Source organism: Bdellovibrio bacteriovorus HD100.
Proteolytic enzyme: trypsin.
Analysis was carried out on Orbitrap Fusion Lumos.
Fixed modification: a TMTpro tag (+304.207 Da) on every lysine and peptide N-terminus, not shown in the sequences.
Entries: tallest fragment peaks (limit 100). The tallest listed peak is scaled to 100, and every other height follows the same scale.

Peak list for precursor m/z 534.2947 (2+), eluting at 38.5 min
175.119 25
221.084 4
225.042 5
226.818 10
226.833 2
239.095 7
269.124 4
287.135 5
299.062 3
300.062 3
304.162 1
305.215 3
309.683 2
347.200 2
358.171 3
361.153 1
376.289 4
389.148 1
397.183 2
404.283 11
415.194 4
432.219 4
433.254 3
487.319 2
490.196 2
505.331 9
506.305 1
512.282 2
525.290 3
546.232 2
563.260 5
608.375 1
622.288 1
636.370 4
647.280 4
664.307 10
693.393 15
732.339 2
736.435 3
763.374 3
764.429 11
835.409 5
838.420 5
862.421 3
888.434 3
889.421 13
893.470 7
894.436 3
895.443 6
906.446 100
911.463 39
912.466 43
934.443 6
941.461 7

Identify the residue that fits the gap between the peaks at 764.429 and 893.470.
Gap of 129.041 observed, consistent with residue mass 129.043 for glutamate (E).

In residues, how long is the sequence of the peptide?
7 residues long.

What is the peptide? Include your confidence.
#1 VTMGAER (confidence 99%)

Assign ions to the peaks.
175.12	y1
287.14	y2-NH3
304.16	y2
305.22	whole tag
358.17	y3-NH3
361.15	TMGA internal
376.29	a1
389.15	MGAE internal
404.28	b1
415.19	y4-NH3
432.22	y4
487.32	b2-H2O
505.33	b2
525.29	parent-H2O++
546.23	y5-NH3
563.26	y5
608.38	a3
636.37	b3
647.28	y6-NH3
664.31	y6
693.39	b4
736.44	a5
764.43	b5
893.47	b6

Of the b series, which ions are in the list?
b1, b2, b3, b4, b5 and b6.